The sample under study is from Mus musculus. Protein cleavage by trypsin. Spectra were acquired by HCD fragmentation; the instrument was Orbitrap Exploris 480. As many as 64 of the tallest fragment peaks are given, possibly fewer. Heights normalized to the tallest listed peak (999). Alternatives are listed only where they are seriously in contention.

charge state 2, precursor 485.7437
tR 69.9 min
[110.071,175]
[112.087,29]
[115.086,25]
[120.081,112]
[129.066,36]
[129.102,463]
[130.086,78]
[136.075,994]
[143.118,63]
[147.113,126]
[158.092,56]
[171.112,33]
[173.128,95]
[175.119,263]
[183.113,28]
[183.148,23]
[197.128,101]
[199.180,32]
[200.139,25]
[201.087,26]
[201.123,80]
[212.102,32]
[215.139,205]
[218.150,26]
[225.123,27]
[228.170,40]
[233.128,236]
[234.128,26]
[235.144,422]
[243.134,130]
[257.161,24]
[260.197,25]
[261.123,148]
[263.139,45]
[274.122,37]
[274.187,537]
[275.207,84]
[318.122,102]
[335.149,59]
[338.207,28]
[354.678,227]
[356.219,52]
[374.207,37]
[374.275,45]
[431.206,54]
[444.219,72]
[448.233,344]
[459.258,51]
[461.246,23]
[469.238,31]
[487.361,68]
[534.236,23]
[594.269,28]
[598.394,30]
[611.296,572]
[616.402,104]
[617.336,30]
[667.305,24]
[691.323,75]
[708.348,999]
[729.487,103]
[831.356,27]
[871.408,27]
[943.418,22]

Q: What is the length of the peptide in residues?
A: 7 residues in total.

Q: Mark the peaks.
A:
ion	m/z
y1	175.12
y2	335.15
y3	448.23
y4	611.30
y5	708.35
y5^2+	354.68
y6	871.41
b2	263.14
y1-NH3	158.09
y2-NH3	318.12
y3-NH3	431.21
y4-NH3	594.27
y5-NH3	691.32
a2	235.14
YP-CO internal	233.13
YP internal	261.12
LC[+57.0215] internal	274.12
PYL internal	374.21
PYLC[+57.0215] internal	534.24
Imm-R-NH3	112.09
Imm-Y	136.08

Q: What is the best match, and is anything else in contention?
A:
  VYPYLC[+57.0215]R, 0.99

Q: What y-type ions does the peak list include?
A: y1, y2, y3, y4, y5 and y6.

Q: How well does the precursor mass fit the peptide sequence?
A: We calculate m/z 485.7444, so the error is -1.4 ppm.

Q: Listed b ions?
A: b2.